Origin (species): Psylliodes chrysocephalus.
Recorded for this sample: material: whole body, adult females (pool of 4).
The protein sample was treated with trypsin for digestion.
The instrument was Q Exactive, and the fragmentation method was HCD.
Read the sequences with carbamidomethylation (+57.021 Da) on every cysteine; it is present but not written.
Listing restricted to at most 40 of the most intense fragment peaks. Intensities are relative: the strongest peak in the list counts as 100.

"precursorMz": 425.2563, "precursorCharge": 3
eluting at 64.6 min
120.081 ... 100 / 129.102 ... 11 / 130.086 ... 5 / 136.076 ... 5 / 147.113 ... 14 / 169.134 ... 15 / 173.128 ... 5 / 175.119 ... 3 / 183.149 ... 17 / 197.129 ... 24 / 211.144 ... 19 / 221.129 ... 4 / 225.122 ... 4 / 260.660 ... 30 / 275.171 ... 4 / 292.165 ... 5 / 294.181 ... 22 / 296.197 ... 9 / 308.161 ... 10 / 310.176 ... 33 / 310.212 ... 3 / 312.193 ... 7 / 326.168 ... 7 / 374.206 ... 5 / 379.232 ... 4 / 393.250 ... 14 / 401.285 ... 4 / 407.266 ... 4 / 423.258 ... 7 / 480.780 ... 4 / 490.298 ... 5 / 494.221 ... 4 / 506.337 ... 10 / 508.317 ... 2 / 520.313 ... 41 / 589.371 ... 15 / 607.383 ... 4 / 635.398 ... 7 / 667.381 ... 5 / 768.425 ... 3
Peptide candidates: {"VPVPLTFPIYK": "confident, 99%"}
Calculated mass: 1272.7482 Da
Bonds covered: 9 of 10
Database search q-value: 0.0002
Taxon: Psylliodes chrysocephalus
What each peak is: {"120.081": "immonium F", "520.313": "y4", "310.176": "y2", "260.660": "y4++", "197.129": "b2", "294.181": "int(PVP)", "211.144": "int(PL)", "183.149": "int(PL-CO)", "589.371": "b6-H2O", "169.134": "a2", "147.113": "y1", "393.250": "b4", "129.102": "y1-H2O", "506.337": "b5", "296.197": "b3", "312.193": "int(PLT)", "423.258": "y3", "136.076": "immonium Y", "667.381": "y5", "374.206": "int(PIY)", "130.086": "y1-NH3", "292.165": "y2-H2O", "607.383": "b6", "480.780": "y8-H2O++", "407.266": "int(PVPL)", "768.425": "y6", "310.212": "int(VPL)"}